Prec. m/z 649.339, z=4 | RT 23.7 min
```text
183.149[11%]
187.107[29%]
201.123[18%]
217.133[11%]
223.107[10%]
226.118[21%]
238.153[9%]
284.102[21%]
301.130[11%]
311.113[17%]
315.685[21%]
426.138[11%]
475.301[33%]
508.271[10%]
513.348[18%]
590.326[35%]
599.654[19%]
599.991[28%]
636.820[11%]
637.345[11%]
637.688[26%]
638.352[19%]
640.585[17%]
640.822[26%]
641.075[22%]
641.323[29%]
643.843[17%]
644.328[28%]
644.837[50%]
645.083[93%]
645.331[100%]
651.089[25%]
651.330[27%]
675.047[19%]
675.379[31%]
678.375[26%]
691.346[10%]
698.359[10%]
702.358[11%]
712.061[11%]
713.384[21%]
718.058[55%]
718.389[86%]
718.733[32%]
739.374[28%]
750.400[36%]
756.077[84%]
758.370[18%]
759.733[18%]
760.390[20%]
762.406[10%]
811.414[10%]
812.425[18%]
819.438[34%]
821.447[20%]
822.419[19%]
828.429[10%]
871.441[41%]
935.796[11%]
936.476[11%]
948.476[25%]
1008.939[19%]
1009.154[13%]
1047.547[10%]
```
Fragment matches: none
Candidates, best first: no reliable match
Measured neutral mass: 2593.327 Da

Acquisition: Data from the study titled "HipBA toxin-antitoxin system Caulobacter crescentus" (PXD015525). The sample under study is from Caulobacter vibrioides NA1000. The study examines three hipBA toxin-antitoxin modules in Caulobacter crescentus and their role in antibiotic persistence and phosphorylation of aminoacyl-tRNA synthetases. These runs are an initial phosphoproteome of unstressed wild-type NA1000 in exponential growth, analysed as strong cation exchange fractions enriched for phosphopeptides. Protein cleavage by trypsin. Instrument = Q Exactive; fragmentation = HCD.